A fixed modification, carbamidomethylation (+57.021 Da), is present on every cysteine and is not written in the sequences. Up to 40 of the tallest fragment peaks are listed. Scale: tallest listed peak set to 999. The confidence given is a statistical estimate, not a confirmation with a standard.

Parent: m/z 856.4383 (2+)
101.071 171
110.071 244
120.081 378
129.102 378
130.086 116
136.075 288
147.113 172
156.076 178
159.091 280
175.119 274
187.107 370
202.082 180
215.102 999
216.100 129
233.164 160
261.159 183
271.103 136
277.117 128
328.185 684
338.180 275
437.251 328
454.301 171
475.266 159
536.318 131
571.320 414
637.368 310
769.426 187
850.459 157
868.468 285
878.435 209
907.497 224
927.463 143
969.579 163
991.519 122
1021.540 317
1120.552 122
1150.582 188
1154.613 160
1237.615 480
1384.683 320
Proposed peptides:
- DVIFSENGNVTVVYR - very strong, 99%
Modified residues: none; Mass error: +2.5 ppm; Share of listed intensity explained: 57%; Bond coverage: 11 of 14; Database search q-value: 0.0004; Precursor neutral mass: 1710.862 Da
What each peak is: 215.10 b2, 328.19 b3, 1237.62 y11, 120.08 immonium F, 187.11 a2, 437.25 y3, 1384.68 y12, 1021.54 y9, 637.37 y5, 136.08 immonium Y, 338.18 y2, 175.12 y1, 907.50 y8, 1150.58 y10, 261.16 internal IF, 233.16 internal IF-28, 536.32 y4

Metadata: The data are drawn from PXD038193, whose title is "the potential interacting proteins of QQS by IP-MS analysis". The sample was obtained from Arabidopsis thaliana. Sample details: material: anthers; time: flower stage 12-15; genotype: wild type; extract: anti-FLAG immunoprecipitation. The proteins were cleaved with trypsin. The fragmentation method was HCD, and the measurements were made on LTQ.